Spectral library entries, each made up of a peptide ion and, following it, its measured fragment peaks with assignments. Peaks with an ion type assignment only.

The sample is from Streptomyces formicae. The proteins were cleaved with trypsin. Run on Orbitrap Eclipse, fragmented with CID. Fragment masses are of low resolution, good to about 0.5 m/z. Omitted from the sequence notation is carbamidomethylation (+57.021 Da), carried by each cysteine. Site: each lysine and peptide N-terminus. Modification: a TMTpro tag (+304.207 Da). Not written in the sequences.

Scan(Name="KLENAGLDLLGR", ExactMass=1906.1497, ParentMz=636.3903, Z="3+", peaks={1171.7: (4, "y(11) M+1"), 1170.7: (8, "y(11)"), 1057.6: (4, "y(10)"), 929.5: (6, "y(9) M+1"), 928.5: (12, "y(9)"), 867.0: (17, "b(11)²⁺"), 838.5: (17, "b(10)²⁺"), 814.5: (7, "y(8)"), 781.9: (15, "b(9)²⁺"), 743.4: (10, "y(7)"), 725.4: (100, "b(8)²⁺"), 667.9: (7, "b(7)²⁺"), 630.6: (18, "p-H2O³⁺"), 611.4: (11, "b(6)²⁺"), 573.4: (9, "y(5)"), 490.3: (25, "b(3)²⁺"), 459.3: (14, "y(4) M+1"), 458.4: (71, "y(4)"), 369.3: (14, "b(1)²⁺")})
Posterior probability: 99%

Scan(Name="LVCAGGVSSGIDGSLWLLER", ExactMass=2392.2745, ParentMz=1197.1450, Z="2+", peaks={1977.9: (26, "b(17) M+1"), 1977.0: (52, "b(17)"), 1976.0: (10, "y(19)"), 1876.9: (17, "y(18)"), 1716.9: (8, "y(17)"), 1645.9: (21, "y(16)"), 1588.8: (7, "y(15)"), 1565.7: (4, "b(14) M+1"), 1564.8: (9, "b(14)"), 1432.8: (21, "y(13)"), 1420.8: (75, "b(12)"), 1345.7: (11, "y(12)"), 1305.6: (6, "b(11)"), 1287.7: (5, "b(11)-H2O"), 1277.8: (5, "a(11)"), 1258.7: (9, "y(11)"), 1135.6: (6, "b(9)"), 1117.6: (10, "b(9)-H2O"), 1107.6: (5, "a(9)"), 1088.7: (15, "y(9)"), 1048.6: (13, "b(8)"), 973.6: (100, "y(8)"), 962.6: (22, "b(7) M+1"), 961.5: (38, "b(7)"), 863.4: (9, "b(6) M+1"), 862.5: (17, "b(6)"), 829.5: (4, "y(6)"), 805.5: (11, "b(5)"), 749.4: (7, "b(4) M+1"), 748.4: (16, "b(4)"), 720.4: (5, "a(4)"), 716.3: (7, "y(5)"), 677.5: (22, "b(3)"), 649.5: (9, "a(3)"), 530.5: (5, "y(4)"), 518.4: (5, "b(2) M+1"), 517.5: (22, "b(2)"), 419.2: (5, "b(1) M+1"), 418.3: (23, "b(1)"), 390.3: (9, "a(1)")})
Posterior probability: 99%

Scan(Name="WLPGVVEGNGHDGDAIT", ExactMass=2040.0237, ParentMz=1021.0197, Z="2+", peaks={1437.7: (11, "y(15)"), 1420.7: (3, "y(15)-NH3"), 1256.7: (3, "b(9)"), 1184.5: (3, "y(12)"), 1085.6: (8, "b(7) or y(11)"), 962.0: (100, "b(16)²⁺"), 956.5: (11, "y(10) or b(6)"), 905.4: (53, "b(15)²⁺"), 857.5: (6, "b(5)"), 785.5: (2, "y(8)"), 783.8: (18, "b(12)²⁺"), 605.5: (8, "b(2) M+1"), 604.5: (19, "b(2)"), 576.4: (2, "a(2)"), 491.3: (11, "b(1)")})
Posterior probability: 99%